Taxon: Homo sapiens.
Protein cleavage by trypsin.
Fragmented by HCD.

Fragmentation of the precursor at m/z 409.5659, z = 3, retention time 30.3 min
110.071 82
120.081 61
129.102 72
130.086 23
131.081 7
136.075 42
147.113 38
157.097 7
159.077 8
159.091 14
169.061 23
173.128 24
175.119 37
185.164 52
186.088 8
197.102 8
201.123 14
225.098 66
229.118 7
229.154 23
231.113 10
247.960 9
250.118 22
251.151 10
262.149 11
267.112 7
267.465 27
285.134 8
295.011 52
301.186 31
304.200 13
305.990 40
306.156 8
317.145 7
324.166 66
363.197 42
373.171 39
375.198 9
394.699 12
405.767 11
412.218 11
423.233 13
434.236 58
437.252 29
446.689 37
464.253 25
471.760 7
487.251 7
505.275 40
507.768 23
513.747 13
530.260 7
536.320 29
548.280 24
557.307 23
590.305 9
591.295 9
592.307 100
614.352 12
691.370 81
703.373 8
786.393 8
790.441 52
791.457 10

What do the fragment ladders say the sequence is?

The precursor at m/z 409.5659, charge 3+, has a neutral mass of 1225.676 Da.

From a start of water plus a proton (19.018), the y ions read from the C-terminal end:
y1 175.119: +156.101 = R
y2 262.149: +87.030 = S
y3 363.197: +101.048 = T
y4 434.236: +71.039 = A
y5 505.275: +71.039 = A
y6 592.307: +87.032 = S
y7 691.370: +99.063 = V
y8 790.441: +99.071 = V
Subtracting the last y ion from MH+: 436.24 = residues left unassigned

The b series is read from the N-terminus and starts from a proton (1.007):
b 437.252: +436.245 = residues left unassigned
b 536.320: +99.068 = V

Combined: <gap 436.245>VVSAATSR. These steps give only the mass of each gap.

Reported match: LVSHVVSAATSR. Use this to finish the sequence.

436.245 = LVSH (calculated 436.243)
Total: 1225.678 Da calculated, 1225.676 Da from the precursor.

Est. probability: 0.99
Ions assigned: imm H = 110.07 | internal-SA-CO = 131.08 | internal-SA = 159.08 | y1 = 175.12 | a2 = 185.16 | internal-SH-CO = 197.10 | internal-SH = 225.10 | y2 = 262.15 | internal-VSH-H2O = 306.16 | internal-VSH = 324.17 | y3 = 363.20 | internal-VSHV = 423.23 | y4 = 434.24 | b4 = 437.25 | y9^2+ = 464.25 | y5 = 505.28 | y10^2+ = 507.77 | b5 = 536.32 | y11^2+ = 557.31 | y6 = 592.31 | y7 = 691.37 | y8 = 790.44